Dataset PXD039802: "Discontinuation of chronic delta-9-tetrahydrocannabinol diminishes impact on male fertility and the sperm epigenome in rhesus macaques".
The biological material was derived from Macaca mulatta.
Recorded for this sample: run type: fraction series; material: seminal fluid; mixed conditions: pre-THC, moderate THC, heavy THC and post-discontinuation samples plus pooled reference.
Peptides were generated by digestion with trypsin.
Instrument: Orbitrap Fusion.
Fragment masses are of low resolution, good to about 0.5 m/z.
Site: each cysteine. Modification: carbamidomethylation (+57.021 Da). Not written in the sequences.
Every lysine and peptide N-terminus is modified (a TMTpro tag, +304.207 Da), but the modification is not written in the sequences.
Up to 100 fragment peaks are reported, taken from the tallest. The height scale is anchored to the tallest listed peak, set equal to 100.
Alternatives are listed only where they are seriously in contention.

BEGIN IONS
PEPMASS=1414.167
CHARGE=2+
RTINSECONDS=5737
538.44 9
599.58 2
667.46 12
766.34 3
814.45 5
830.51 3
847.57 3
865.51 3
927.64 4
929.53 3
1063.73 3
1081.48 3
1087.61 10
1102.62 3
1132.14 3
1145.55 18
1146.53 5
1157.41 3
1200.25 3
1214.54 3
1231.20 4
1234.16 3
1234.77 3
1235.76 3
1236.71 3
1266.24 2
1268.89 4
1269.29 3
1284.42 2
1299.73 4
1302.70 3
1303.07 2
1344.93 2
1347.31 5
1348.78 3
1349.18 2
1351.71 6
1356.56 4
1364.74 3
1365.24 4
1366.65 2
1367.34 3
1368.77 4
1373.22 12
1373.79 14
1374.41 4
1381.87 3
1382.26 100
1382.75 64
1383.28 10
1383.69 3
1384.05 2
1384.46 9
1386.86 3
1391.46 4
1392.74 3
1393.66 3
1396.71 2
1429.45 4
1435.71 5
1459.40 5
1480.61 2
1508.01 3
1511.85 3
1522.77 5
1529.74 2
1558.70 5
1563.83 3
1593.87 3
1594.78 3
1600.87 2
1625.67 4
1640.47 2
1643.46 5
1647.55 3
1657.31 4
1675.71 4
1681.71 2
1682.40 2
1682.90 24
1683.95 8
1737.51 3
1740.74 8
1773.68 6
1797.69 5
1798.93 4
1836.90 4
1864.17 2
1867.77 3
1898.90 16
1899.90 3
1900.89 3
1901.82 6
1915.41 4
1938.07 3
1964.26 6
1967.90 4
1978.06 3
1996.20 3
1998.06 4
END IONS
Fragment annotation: 538.44 y2, 667.46 y3, 814.45 y4, 830.51 b5, 927.64 y5, 929.53 b6, 1087.61 y6, 1145.55 b8, 1146.53 b8 iso1, 1234.77 y7, 1235.76 y7 iso1, 1348.78 y8, 1392.74 b10, 1435.71 y9, 1522.77 y10, 1682.90 y11, 1683.95 y11 iso1, 1740.74 b13, 1898.90 y13, 1899.90 y13 iso1
Assignment: M(ox)FGSSVTDCSSNFCLFESK
Assignment confidence: 99%
Modifications: oxidation on M1; Elemental formula: C109[13C]14H189N25[15N]4O40S3; Theoretical neutral mass: 2826.3160 Da; Matched intensity: 24%; Bonds covered: 12 of 18; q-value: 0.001; Residues whose order the peaks leave open: M1-S5, T7-D8, S18-K19